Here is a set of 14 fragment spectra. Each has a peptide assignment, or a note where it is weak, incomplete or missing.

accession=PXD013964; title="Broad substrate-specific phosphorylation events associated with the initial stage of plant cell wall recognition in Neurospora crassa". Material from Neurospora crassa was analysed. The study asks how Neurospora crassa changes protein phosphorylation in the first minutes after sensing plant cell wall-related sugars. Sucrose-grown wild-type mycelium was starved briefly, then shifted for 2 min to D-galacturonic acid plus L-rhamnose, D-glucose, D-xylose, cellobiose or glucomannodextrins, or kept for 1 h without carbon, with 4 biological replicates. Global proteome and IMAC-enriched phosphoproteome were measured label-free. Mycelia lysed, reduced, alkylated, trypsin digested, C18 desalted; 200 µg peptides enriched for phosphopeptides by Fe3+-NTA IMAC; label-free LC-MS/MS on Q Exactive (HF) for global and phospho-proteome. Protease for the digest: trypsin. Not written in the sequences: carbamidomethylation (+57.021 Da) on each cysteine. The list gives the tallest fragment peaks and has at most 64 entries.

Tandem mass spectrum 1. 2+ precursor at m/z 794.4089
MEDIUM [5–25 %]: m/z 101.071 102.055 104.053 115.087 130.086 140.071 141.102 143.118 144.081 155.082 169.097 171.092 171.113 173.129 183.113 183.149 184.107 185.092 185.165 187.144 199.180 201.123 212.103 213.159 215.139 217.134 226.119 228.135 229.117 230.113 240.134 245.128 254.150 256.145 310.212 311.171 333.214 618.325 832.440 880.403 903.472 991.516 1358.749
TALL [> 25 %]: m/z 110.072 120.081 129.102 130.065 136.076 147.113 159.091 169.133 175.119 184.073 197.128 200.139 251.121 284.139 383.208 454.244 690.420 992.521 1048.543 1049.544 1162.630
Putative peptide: QTWDGPVNPFISVK
Estimated confidence: more likely than not
Observed mass: 1586.803 Da
Labelled peaks: 101.071 [a(1)] | 120.081 [F immonium] | 129.102 [y(1)-H2O] | 130.086 [y(1)-NH3] | 147.113 [y(1)] | 159.091 [W immonium] | 212.103 [b(2)-H2O] | 230.113 [b(2)] | 333.214 [y(3)] | 690.420 [y(6)] | 880.403 [b(8)-H2O]

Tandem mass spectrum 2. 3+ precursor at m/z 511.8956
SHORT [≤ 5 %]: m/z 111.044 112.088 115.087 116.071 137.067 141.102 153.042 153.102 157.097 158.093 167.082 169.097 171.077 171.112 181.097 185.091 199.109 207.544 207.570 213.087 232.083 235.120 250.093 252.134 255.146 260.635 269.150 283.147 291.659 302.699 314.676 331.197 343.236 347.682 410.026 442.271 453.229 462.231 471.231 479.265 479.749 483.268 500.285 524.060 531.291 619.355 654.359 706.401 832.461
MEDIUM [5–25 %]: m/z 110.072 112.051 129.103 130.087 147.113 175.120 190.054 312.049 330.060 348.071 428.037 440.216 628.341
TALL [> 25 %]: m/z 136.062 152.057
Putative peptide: RNQS(ph)PQDPSATPR
Estimated confidence: highly likely
Species: Neurospora crassa
Observed mass: 1532.665 Da
Order not fixed by the main ion series: R1-D7, S9-P12
Labelled peaks: 112.088 [R-NH3 immonium] | 158.093 [y(1)-NH3] | 175.120 [y(1)] | 255.146 [y(2)-NH3] | 283.147 [b(5)-H3PO4++] | 314.676 [y(6)++] | 531.291 [y(5)] | 628.341 [y(6)]

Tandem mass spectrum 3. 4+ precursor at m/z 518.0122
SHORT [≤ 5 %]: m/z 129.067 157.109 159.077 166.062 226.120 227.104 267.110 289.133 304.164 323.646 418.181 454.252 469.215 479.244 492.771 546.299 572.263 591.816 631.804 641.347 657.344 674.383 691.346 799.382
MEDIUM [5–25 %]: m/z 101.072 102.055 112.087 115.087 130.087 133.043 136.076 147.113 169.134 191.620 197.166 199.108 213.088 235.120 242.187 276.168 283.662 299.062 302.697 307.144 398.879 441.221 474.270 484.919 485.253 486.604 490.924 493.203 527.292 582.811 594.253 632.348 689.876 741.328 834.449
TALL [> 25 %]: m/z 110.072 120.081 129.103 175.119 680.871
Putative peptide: SSVPERPRIS(ph)PTGALHER
Estimated confidence: less likely
Runners-up: SS(ph)VPERPRISPTGALHER, less likely; S(ph)SVPERPRISPTGALHER, less likely
Localization is not certain.
Observed mass: 2068.020 Da
Labelled peaks for the first candidate: 102.055 [E immonium] | 110.072 [H immonium] | 112.087 [R-NH3 immonium] | 157.109 [y(1)-H2O] | 175.119 [y(1)] | 304.164 [y(2)] | 441.221 [y(3)] | 546.299 [b(10)-H3PO4++] | 572.263 [y(10)-NH3++] | 834.449 [b(16)-H3PO4++]

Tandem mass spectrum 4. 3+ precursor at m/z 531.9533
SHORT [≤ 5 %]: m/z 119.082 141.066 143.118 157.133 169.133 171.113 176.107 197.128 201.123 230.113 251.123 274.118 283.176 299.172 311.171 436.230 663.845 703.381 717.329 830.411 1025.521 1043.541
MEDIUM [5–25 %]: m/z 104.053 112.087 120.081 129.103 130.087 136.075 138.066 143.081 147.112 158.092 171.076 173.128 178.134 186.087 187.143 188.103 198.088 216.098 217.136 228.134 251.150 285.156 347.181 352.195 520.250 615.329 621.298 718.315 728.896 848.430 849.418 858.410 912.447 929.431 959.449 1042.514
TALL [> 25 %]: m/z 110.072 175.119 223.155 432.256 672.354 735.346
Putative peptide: HINAVLAGDRDIGSR
Estimated confidence: almost certain
Species: Neurospora crassa
Observed mass: 1592.838 Da
Order not fixed by the main ion series: V5-D9, R10-D11, I12-S14
Labelled peaks: 110.072 [H immonium] | 112.087 [R-NH3 immonium] | 143.118 [internal-AV-CO] | 158.092 [y(1)-NH3] | 171.113 [internal-AV] | 175.119 [y(1)] | 186.087 [internal-NA] | 223.155 [a(2)] | 228.134 [internal-IN] | 251.150 [b(2)] | 285.156 [internal-NAV] | 299.172 [internal-INA] | 347.181 [b(3)-H2O] | 352.195 [y(6)++] | 432.256 [y(4)] | 436.230 [b(4)] | 615.329 [y(12)++] | 663.845 [y(13)-NH3++] | 672.354 [y(13)++] | 703.381 [y(6)] | 728.896 [y(14)++] | 858.410 [y(8)-NH3]

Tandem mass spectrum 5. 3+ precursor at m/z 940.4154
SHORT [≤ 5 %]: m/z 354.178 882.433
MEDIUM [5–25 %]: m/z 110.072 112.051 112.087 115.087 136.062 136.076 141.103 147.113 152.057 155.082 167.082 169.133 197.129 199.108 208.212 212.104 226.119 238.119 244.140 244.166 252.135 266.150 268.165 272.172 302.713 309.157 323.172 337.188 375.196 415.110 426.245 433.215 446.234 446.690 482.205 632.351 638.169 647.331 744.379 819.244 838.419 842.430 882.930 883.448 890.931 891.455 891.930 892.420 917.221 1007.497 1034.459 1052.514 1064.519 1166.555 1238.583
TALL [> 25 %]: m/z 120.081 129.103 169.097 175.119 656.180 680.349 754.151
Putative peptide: RSS(ph)LAS(ph)NNAAAGPGPAANGSLDPHAAER
Estimated confidence: more likely than not
Runners-up: RS(ph)SLAS(ph)NNAAAGPGPAANGSLDPHAAER, less likely
Localization is not certain.
Species: Neurospora crassa
Observed mass: 2818.224 Da
Labelled peaks for the first candidate: 110.072 [H immonium] | 112.087 [R-NH3 immonium] | 175.119 [y(1)] | 212.104 [internal-GPG] | 226.119 [internal-AGP] | 244.140 [b(2)] | 252.135 [internal-PGP] | 309.157 [internal-GPGP] | 323.172 [internal-PGPA] | 354.178 [internal-PAAN] | 375.196 [y(3)] | 426.245 [b(4)-H3PO4] | 446.234 [y(4)] | 446.690 [b(8)-H3PO4++] | 482.205 [b(9)-H3PO4++] | 680.349 [y(6)] | 1052.514 [y(10)] | 1166.555 [y(11)]

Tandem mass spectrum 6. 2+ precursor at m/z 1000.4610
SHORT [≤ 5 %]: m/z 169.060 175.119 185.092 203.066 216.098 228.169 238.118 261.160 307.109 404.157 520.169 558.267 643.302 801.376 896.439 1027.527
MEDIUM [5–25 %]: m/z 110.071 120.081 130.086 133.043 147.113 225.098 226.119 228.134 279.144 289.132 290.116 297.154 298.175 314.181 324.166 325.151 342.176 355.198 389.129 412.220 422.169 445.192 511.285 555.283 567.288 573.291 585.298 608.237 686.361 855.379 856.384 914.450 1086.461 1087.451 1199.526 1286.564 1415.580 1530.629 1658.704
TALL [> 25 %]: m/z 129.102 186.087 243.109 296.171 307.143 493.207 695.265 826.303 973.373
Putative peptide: ANGVKDESILFMSDADCK
Estimated confidence: almost certain
Species: Neurospora crassa
Observed mass: 1998.907 Da
Order not fixed by the main ion series: A1-N2
Labelled peaks: 120.081 [F immonium] | 129.102 [y(1)-H2O] | 130.086 [y(1)-NH3] | 133.043 [C(cam) immonium] | 147.113 [y(1)] | 169.060 [b(2)-NH3] | 186.087 [b(2)] | 203.066 [internal-SD] | 225.098 [b(3)-H2O] | 228.169 [internal-VK] | 243.109 [b(3)] | 261.160 [internal-LF] | 289.132 [y(2)-H2O] | 290.116 [y(2)-NH3] | 307.143 [y(2)] | 314.181 [a(4)] | 324.166 [b(4)-H2O] | 325.151 [b(4)-NH3] | 342.176 [b(4)] | 389.129 [internal-SDAD] | 404.157 [y(3)-H2O] | 422.169 [y(3)] | 445.192 [internal-DESI] | 493.207 [y(4)] | 567.288 [b(6)-H2O] | 585.298 [b(6)] | 608.237 [y(5)] | 695.265 [y(6)] | 801.376 [b(8)] | 826.303 [y(7)] | 896.439 [b(9)-H2O] | 914.450 [b(9)] | 973.373 [y(8)] | 1027.527 [b(10)] | 1086.461 [y(9)] | 1199.526 [y(10)] | 1286.564 [y(11)] | 1530.629 [y(13)]

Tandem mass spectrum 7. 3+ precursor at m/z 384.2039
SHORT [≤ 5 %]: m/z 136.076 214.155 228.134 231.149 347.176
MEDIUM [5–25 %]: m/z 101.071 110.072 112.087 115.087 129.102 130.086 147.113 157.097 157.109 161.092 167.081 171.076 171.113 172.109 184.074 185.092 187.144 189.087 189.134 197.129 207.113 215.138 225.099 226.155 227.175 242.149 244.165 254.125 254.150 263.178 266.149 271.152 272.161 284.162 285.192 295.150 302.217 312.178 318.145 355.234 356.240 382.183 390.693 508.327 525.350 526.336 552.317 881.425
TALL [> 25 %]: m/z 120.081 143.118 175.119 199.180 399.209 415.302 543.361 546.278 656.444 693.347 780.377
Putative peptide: VGLTSFFSHR
Estimated confidence: almost certain
Species: Neurospora crassa
Observed mass: 1149.590 Da
Order not fixed by the main ion series: V1-G2
Labelled peaks: 110.072 [H immonium] | 112.087 [R-NH3 immonium] | 120.081 [F immonium] | 129.102 [a(2)] | 157.097 [b(2)] | 157.109 [y(1)-H2O] | 175.119 [y(1)] | 254.150 [internal-GLT-H2O] | 272.161 [internal-GLT] | 295.150 [y(2)-NH3] | 312.178 [y(2)] | 347.176 [y(5)++] | 382.183 [y(3)-NH3] | 390.693 [y(6)++] | 399.209 [y(3)] | 546.278 [y(4)] | 693.347 [y(5)] | 780.377 [y(6)] | 881.425 [y(7)]

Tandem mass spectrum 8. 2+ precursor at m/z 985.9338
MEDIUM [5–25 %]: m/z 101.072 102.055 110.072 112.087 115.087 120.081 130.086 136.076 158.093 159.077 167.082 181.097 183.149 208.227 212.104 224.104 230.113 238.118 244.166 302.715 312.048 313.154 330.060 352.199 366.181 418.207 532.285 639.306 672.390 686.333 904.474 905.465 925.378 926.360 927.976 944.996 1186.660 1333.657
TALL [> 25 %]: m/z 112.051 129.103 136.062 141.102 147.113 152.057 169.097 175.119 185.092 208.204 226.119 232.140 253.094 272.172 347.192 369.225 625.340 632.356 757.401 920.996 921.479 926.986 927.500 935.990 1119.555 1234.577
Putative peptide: SAS(ph)PTNVDNTFPQYPPR
Estimated confidence: about even
Runners-up: SASPT(ph)NVDNTFPQYPPR, less likely
Localization is not certain.
Species: Neurospora crassa
Observed mass: 1969.853 Da
Labelled peaks for the first candidate: 101.072 [Q immonium] | 112.087 [R-NH3 immonium] | 120.081 [F immonium] | 136.076 [Y immonium] | 158.093 [y(1)-NH3] | 159.077 [b(2)] | 175.119 [y(1)] | 272.172 [y(2)] | 352.199 [y(3)-NH3] | 369.225 [y(3)] | 532.285 [y(4)] | 639.306 [b(7)-H3PO4] | 757.401 [y(6)] | 904.474 [y(7)] | 1119.555 [y(9)] | 1234.577 [y(10)] | 1333.657 [y(11)]

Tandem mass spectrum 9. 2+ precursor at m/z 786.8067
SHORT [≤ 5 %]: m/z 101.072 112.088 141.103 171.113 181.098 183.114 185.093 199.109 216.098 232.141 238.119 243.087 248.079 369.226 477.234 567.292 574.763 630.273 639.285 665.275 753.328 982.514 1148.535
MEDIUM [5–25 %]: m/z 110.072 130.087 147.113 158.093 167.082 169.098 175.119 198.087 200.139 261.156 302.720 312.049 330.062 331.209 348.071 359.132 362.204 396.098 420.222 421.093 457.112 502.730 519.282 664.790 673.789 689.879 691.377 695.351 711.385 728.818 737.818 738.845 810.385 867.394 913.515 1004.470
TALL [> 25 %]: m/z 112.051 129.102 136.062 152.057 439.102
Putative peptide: AGSEGS(ph)HGDGAFSTGR
Estimated confidence: about even
Runners-up: AGS(ph)EGSHGDGAFSTGR, about even
Localization is not certain.
Species: Neurospora crassa
Observed mass: 1571.599 Da
Labelled peaks for the first candidate: 101.072 [a(2)] | 110.072 [H immonium] | 112.088 [R-NH3 immonium] | 158.093 [y(1)-NH3] | 175.119 [y(1)] | 198.087 [b(3)-H2O] | 216.098 [b(3)] | 232.141 [y(2)] | 420.222 [y(4)] | 502.730 [y(10)++] | 567.292 [y(5)] | 630.273 [y(13)-H3PO4++] | 665.275 [b(8)-H3PO4] | 673.789 [y(14)-H3PO4++] | 695.351 [y(7)] | 737.818 [precursor-H3PO4++] | 810.385 [y(8)] | 867.394 [y(9)] | 1004.470 [y(10)]

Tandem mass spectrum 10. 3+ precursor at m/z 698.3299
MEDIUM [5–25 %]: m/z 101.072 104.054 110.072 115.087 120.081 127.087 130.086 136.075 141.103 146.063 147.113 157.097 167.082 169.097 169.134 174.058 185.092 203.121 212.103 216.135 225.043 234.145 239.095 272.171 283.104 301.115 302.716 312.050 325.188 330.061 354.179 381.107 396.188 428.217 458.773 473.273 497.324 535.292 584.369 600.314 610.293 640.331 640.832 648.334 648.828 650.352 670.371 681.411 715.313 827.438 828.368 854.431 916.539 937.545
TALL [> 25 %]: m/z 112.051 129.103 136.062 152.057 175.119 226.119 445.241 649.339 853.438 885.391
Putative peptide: (ac)-MDKSPNITASASS(ph)PSPPKR
Estimated confidence: more likely than not
Runners-up: (ac)-MDKSPNITASAS(ph)SPSPPKR, less likely; (ac)-MDKSPNITAS(ph)ASSPSPPKR, less likely
Localization is not certain.
Species: Neurospora crassa
Observed mass: 2091.968 Da
Labelled peaks for the first candidate: 104.054 [M immonium] | 146.063 [a(1)] | 174.058 [b(1)] | 175.119 [y(1)] | 497.324 [y(4)] | 681.411 [y(6)] | 715.313 [b(6)]

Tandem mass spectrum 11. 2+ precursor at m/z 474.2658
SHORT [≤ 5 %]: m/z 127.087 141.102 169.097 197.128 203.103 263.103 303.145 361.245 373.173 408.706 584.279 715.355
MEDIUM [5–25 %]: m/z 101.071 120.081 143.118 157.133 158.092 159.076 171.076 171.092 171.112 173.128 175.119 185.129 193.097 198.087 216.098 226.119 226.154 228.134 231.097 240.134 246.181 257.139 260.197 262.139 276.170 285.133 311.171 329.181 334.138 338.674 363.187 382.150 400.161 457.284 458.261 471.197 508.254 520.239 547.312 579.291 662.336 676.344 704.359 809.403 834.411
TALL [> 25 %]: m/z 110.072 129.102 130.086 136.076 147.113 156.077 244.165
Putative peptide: ALFKEDPK
Estimated confidence: more likely than not
Observed mass: 946.517 Da
Labelled peaks: 120.081 [F immonium] | 129.102 [y(1)-H2O] | 130.086 [y(1)-NH3] | 147.113 [y(1)] | 157.133 [a(2)] | 185.129 [b(2)] | 226.154 [y(2)-H2O] | 244.165 [y(2)] | 704.359 [b(6)]

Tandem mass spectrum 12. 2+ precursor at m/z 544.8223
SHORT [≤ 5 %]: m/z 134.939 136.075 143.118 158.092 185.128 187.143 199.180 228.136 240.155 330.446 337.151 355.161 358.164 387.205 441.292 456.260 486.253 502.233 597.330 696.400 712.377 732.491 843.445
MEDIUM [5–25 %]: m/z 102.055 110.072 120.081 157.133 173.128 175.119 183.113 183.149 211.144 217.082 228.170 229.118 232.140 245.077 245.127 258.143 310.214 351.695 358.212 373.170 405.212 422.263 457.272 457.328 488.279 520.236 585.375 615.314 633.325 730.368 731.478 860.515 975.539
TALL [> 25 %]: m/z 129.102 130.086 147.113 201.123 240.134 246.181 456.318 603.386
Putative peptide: IDEKFPIVK
Estimated confidence: almost certain
Species: Neurospora crassa
Observed mass: 1087.630 Da
Order not fixed by the main ion series: none
Labelled peaks: 102.055 [E immonium] | 120.081 [F immonium] | 129.102 [y(1)-H2O] | 130.086 [y(1)-NH3] | 147.113 [y(1)] | 183.149 [internal-PI-CO] | 201.123 [a(2)] | 211.144 [internal-PI] | 217.082 [internal-DE-CO] | 228.170 [y(2)-H2O] | 229.118 [b(2)] | 240.134 [internal-EK-H2O] | 245.077 [internal-DE] | 245.127 [internal-FP] | 246.181 [y(2)] | 258.143 [internal-EK] | 310.214 [internal-PIV] | 355.161 [internal-DEK-H2O] | 358.164 [b(3)] | 358.212 [internal-FPI] | 373.170 [internal-DEK] | 387.205 [internal-EKF-H2O] | 405.212 [internal-EKF] | 456.318 [y(4)] | 486.253 [b(4)] | 488.279 [y(8)++] | 520.236 [internal-DEKF] | 603.386 [y(5)] | 615.314 [b(5)-H2O] | 633.325 [b(5)] | 712.377 [b(6)-H2O] | 730.368 [b(6)] | 731.478 [y(6)] | 843.445 [b(7)] | 860.515 [y(7)] | 975.539 [y(8)]

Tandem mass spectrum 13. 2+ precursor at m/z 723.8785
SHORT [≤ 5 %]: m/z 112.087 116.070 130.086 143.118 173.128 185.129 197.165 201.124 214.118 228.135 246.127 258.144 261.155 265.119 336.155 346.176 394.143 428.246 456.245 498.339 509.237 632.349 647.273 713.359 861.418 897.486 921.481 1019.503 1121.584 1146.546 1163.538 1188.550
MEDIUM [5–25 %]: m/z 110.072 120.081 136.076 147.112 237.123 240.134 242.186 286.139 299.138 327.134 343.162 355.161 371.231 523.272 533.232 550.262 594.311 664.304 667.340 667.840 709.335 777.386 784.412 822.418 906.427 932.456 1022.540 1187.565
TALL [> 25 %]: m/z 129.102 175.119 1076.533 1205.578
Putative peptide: IKEGIELNPYDR
Estimated confidence: almost certain
Species: Neurospora crassa
Observed mass: 1445.742 Da
Order not fixed by the main ion series: P9-D11
Labelled peaks: 112.087 [R-NH3 immonium] | 136.076 [Y immonium] | 175.119 [y(1)] | 242.186 [b(2)] | 371.231 [b(3)] | 428.246 [b(4)] | 533.232 [y(4)-NH3] | 550.262 [y(4)] | 647.273 [y(5)-NH3] | 664.304 [y(5)] | 667.340 [y(11)++] | 667.840 [y(11)++ iso1] | 777.386 [y(6)] | 906.427 [y(7)] | 1019.503 [y(8)] | 1076.533 [y(9)] | 1187.565 [y(10)-H2O] | 1188.550 [y(10)-NH3] | 1205.578 [y(10)]

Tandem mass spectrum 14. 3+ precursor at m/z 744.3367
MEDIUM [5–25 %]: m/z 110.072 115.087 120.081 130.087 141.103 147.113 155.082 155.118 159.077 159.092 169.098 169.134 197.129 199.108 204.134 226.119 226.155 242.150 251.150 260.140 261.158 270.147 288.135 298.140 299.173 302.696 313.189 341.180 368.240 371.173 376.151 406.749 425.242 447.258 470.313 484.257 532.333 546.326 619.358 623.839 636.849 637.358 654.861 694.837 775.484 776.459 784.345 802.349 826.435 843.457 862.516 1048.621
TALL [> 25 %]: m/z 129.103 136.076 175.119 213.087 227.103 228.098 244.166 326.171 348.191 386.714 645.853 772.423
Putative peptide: TWTLCGT(ph)PDYLAPEVVSNK
Estimated confidence: about even
Runners-up: TWT(ph)LCGTPDYLAPEVVSNK, less likely; TWTLCGTPDY(ph)LAPEVVSNK, less likely
Localization is not certain.
Species: Neurospora crassa
Observed mass: 2229.988 Da
Labelled peaks for the first candidate: 129.103 [y(1)-H2O] | 130.087 [y(1)-NH3] | 136.076 [Y immonium] | 147.113 [y(1)] | 159.092 [W immonium] | 260.140 [a(2)] | 261.158 [y(2)] | 288.135 [b(2)] | 298.140 [internal-APE] | 326.171 [internal-PEV] | 348.191 [y(3)] | 371.173 [b(3)-H2O] | 376.151 [internal-PDY] | 386.714 [y(7)++] | 425.242 [internal-PEVV] | 447.258 [y(4)] | 484.257 [b(4)-H2O] | 546.326 [y(5)] | 772.423 [y(7)] | 802.349 [b(7)-H3PO4] | 826.435 [y(8)-NH3] | 843.457 [y(8)]